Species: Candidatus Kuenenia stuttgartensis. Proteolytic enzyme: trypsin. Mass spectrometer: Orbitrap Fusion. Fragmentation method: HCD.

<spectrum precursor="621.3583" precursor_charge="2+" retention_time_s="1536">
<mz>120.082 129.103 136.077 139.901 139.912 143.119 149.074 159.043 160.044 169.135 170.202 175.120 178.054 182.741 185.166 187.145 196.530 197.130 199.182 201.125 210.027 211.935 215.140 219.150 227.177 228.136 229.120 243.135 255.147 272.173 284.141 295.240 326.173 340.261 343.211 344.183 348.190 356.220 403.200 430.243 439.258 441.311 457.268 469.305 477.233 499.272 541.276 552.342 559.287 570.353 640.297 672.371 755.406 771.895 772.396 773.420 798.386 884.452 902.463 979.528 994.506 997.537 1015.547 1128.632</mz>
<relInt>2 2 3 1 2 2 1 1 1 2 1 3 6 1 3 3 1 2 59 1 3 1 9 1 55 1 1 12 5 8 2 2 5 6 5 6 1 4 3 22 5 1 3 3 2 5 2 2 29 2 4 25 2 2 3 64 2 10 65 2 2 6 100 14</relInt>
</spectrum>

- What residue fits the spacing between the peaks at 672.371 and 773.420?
  Spacing 101.049 -> threonine (T), residue mass 101.048.

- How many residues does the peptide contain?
  Residue count: 11.

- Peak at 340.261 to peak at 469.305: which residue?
  The step is 129.044; glutamate (E) has residue mass 129.043 and matches it.

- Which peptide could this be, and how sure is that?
  ILLETLESAPR (prob. 0.99)

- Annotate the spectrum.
  175.120 y(1)
187.145 int(TL-28)
197.130 int(TL-18)
199.182 a(2)
215.140 int(TL)
227.177 b(2)
243.135 int(LE)
255.147 y(2)-17
272.173 y(2)
326.173 int(LET-18)
340.261 b(3)
343.211 y(3)
344.183 int(LET)
356.220 int(LLE)
430.243 y(4)
441.311 a(4)
457.268 int(LLET)
469.305 b(4)
499.272 y(9)-18^2
541.276 y(5)-18
552.342 b(5)-18
559.287 y(5)
570.353 b(5)
672.371 y(6)
755.406 y(7)-18
773.420 y(7)
884.452 y(8)-18
902.463 y(8)
997.537 y(9)-18
1015.547 y(9)
1128.632 y(10)

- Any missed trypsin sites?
  It has none.

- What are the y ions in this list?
  y1, y2, y3, y4, y5, y6, y7, y8, y9 and y10.